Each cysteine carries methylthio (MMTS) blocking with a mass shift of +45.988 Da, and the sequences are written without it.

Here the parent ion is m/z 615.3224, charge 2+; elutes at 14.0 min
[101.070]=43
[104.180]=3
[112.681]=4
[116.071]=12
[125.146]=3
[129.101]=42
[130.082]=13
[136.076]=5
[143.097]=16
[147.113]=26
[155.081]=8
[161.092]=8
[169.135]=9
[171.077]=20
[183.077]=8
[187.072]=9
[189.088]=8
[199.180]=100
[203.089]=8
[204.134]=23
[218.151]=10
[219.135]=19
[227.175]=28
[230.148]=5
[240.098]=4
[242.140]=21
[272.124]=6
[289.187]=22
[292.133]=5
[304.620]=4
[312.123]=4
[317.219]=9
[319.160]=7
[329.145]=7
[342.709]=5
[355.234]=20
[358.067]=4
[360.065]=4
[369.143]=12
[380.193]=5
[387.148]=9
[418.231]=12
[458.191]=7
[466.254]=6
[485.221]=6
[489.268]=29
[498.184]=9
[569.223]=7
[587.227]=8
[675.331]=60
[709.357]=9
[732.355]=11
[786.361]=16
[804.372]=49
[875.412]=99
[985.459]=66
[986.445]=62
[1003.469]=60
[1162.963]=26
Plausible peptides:
1. IIQAEGEAEAAK: secure, 99%
Molecular formula: C52H88N14O20
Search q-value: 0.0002
Fragment matches: 147.113 y1 +K, 218.151 y2 +A, 289.187 y3 +A, 418.231 y4 +E, 489.268 y5 +A, 675.331 y7 +GE, 804.372 y8 +E, 875.412 y9 +A, 1003.469 y10 +Q, 227.175 b2 +II, 355.234 b3 +Q, 129.101 y1-H2O, 786.361 y8-H2O, 985.459 y10-H2O, 986.445 y10-NH3, 199.180 a2, 187.072 internal-EG, 272.124 internal-AEA, 329.145 internal-QAE, 387.148 internal-AEGE, 101.070 immonium Q

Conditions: Sample source (organism): Acipenser baerii. Digestion enzyme: trypsin. Source instrument: Orbitrap Exploris 480.